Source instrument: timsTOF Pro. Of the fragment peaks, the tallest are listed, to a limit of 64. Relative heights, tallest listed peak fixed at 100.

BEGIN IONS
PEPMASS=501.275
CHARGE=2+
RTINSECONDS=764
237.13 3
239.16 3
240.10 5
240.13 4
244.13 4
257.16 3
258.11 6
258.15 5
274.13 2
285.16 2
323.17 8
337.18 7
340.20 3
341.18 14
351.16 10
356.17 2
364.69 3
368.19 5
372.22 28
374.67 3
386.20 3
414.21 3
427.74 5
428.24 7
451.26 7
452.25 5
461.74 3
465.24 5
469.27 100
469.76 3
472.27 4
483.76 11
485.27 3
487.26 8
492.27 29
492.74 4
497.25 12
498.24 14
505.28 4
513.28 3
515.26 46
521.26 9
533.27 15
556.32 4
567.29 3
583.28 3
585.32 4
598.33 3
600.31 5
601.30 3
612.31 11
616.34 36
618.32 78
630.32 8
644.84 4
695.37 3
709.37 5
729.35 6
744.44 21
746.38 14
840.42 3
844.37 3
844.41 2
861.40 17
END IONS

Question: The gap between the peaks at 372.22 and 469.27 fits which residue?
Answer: Observed 97.05, residue mass 97.05, matched to proline (P).

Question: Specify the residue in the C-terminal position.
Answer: That is lysine (K).

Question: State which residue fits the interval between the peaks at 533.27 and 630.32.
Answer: Gap 97.05: proline (P), residue mass 97.05.

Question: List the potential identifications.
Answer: EQKFPPQK (prob. 99%)

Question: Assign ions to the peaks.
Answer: 372.22 (y3); 469.27 (y4); 616.34 (y5); 744.44 (y6); 258.11 (b2); 386.20 (b3); 533.27 (b4); 630.32 (b5); 257.16 (y2-H2O); 258.15 (y2-NH3); 451.26 (y4-H2O); 452.25 (y4-NH3); 240.10 (b2-H2O); 368.19 (b3-H2O); 515.26 (b4-H2O); 612.31 (b5-H2O); 709.37 (b6-H2O); 505.28 (a4); 492.27 (p-H2O++); 323.17 (internal PPQ)

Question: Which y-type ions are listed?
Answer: y3, y4, y5 and y6.

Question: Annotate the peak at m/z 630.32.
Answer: The peak at m/z 630.32 is assigned to b5, which represents the first 5 residues (EQKFP), charge 1+.